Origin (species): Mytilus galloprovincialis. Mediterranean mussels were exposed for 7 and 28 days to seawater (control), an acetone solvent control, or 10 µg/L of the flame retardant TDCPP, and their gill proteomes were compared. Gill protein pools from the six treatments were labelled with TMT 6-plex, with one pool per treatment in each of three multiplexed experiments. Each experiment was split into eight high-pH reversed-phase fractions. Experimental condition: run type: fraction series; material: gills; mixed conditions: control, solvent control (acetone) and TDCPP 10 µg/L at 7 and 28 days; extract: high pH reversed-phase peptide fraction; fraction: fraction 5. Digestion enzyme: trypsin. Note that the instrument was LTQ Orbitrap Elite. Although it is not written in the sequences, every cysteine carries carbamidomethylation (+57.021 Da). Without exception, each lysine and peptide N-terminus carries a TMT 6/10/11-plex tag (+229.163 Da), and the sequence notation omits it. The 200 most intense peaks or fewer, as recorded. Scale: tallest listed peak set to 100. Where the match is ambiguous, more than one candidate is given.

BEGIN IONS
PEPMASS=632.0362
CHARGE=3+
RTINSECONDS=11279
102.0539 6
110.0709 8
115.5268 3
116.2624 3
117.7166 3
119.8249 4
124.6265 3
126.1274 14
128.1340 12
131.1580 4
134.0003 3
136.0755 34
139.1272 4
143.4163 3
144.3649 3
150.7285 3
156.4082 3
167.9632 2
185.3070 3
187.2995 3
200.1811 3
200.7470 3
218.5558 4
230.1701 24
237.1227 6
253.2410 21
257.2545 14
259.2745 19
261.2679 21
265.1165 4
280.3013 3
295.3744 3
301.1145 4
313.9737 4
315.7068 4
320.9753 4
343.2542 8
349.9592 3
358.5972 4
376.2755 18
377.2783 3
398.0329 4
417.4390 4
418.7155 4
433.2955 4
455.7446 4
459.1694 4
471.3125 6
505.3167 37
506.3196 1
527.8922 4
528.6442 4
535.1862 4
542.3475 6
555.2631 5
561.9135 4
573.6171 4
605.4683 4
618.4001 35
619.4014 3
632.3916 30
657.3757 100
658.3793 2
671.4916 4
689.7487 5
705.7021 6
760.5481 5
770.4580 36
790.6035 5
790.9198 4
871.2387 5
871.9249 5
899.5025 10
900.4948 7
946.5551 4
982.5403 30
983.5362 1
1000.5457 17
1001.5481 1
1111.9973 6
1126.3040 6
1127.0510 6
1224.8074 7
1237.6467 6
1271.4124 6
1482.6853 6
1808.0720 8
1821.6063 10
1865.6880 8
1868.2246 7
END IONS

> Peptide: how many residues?
13 residues long.

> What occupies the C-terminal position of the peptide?
Lysine, symbol K.

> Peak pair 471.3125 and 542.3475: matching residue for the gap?
Delta = 71.0350; match: alanine (A) (residue mass 71.0371).

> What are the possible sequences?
{"IAGADIETYLLEK": "99%"}

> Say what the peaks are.
imm E = 102.0539, reporter = 126.1274, reporter = 128.1340, imm Y = 136.0755, cleaved tag = 230.1701, internal-TY-CO = 237.1227, internal-TY = 265.1165, b1 = 343.2542, y1 = 376.2755, y1 iso1 = 377.2783, b3 = 471.3125, y2 = 505.3167, y2 iso1 = 506.3196, b4 = 542.3475, y3 = 618.4001, y3 iso1 = 619.4014, b5 = 657.3757, b5 iso1 = 658.3793, b6 = 770.4580, b7 = 899.5025, b8-H2O = 982.5403, b8-H2O iso1 = 983.5362, b8 = 1000.5457, b8 iso1 = 1001.5481

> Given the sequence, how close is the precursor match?
The computed m/z is 632.0361; the error is therefore +0.2 ppm.